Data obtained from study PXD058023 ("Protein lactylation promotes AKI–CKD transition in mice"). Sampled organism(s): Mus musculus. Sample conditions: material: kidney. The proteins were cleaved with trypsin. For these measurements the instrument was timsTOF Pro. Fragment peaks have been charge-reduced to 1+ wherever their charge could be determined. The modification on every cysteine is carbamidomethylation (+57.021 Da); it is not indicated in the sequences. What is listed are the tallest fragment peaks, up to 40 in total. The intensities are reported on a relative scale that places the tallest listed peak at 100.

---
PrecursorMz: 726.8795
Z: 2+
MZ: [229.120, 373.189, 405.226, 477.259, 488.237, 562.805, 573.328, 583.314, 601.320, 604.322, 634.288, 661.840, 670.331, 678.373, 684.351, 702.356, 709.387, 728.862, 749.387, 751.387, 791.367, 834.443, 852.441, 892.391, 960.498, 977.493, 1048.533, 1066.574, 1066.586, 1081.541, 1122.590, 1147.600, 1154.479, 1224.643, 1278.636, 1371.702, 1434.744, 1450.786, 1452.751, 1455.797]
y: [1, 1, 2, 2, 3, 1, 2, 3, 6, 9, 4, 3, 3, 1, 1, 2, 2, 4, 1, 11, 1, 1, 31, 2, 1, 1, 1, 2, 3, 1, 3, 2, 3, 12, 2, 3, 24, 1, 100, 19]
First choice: LDTGK[hydroxyisobutyryl]TFQAVMR (90%)
Modifications: hydroxyisobutyrylation on K5 | Chemical formula: C63H105N17O20S | Calculated monoisotopic mass: 1451.7442 Da | Precursor mass error: +0.1 ppm | Intensity explained: 71% | Bonds covered: 10 of 11 | From protein: Cytoplasmic aconitate hydratase (Aco1, P28271) | Position in protein: 853-864 | Precursor neutral mass: 1451.744 Da | Residues the ladder does not order: T3-G4
Peak assignments: 229.12 -> b2, 405.23 -> y3, 488.24 -> int. DTGK[hydroxyisobutyryl], 573.33 -> a5, 583.31 -> b5-H2O, 601.32 -> b5, 604.32 -> y5, 670.33 -> y11 2+, 684.35 -> b6-H2O, 702.36 -> b6, 751.39 -> y6, 852.44 -> y7, 977.49 -> b8, 1048.53 -> b9, 1066.57 -> y8, 1147.60 -> b10, 1224.64 -> y10, 1278.64 -> b11, 1452.75 -> prec